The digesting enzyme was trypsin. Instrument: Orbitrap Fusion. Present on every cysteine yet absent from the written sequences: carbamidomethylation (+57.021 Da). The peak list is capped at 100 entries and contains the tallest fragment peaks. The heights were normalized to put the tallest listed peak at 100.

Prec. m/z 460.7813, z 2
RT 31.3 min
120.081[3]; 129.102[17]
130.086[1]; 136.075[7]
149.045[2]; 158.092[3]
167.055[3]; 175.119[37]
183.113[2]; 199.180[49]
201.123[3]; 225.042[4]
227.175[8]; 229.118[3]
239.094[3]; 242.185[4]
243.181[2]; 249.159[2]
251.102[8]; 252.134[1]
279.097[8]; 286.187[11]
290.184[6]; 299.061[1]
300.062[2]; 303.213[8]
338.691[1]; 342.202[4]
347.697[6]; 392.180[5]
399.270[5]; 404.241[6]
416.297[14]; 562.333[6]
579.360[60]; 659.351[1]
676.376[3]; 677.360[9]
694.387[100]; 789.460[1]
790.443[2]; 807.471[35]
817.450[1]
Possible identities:
1) IIDYIRK (confidence 0.99)
Precursor error: -1.1 ppm | Intensity explained: 84% | Cleavages seen: 5 of 6 | Order not shown by the fragments: R6-K7
Annotation: 129.102 (y_1-H2O), 130.086 (y_1-NH3), 136.075 (Imm-Y), 199.180 (a_2), 201.123 (int. ID-CO), 227.175 (b_2), 229.118 (int. ID), 251.102 (int. DY-CO), 279.097 (int. DY), 286.187 (y_2-NH3), 290.184 (y_4^2+), 303.213 (y_2), 338.691 (y_5-H2O^2+), 342.202 (b_3), 347.697 (y_5^2+), 392.180 (int. IDY), 399.270 (y_3-NH3), 404.241 (y_6^2+), 416.297 (y_3), 562.333 (y_4-NH3), 579.360 (y_4), 676.376 (y_5-H2O), 677.360 (y_5-NH3), 694.387 (y_5), 789.460 (y_6-H2O), 790.443 (y_6-NH3), 807.471 (y_6)